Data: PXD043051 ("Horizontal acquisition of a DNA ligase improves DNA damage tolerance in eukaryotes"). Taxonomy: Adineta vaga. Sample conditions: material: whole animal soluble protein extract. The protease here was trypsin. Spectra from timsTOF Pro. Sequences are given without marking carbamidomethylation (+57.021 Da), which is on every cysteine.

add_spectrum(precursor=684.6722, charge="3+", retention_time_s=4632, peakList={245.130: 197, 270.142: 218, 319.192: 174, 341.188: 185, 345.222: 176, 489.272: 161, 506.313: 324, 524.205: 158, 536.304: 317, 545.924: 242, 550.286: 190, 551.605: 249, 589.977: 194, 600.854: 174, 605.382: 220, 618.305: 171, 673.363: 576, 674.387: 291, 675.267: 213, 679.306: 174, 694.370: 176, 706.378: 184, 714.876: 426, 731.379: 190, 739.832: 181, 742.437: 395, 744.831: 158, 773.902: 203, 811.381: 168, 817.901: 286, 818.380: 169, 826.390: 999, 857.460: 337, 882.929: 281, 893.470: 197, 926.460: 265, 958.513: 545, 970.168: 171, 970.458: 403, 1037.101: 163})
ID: LSSLCM[Oxidation]SWLTDHVFAIR, 0.99
Mods: oxidation on M6; Elemental formula: C91H142N24O26S2; Calculated mass: 2050.9969 Da; Precursor error: -1.0 ppm; Cleavages seen: 9 of 16; Order taken from the database: L1-S2, C5-W8, F14-R17
Peak annotations: 506.313 y4+, 605.382 y5+, 742.437 y6+, 857.460 y7+, 958.513 y8+, 536.304 y9++, 826.390 y13++, 882.929 y14++, 926.460 y15++, 270.142 b3-H2O+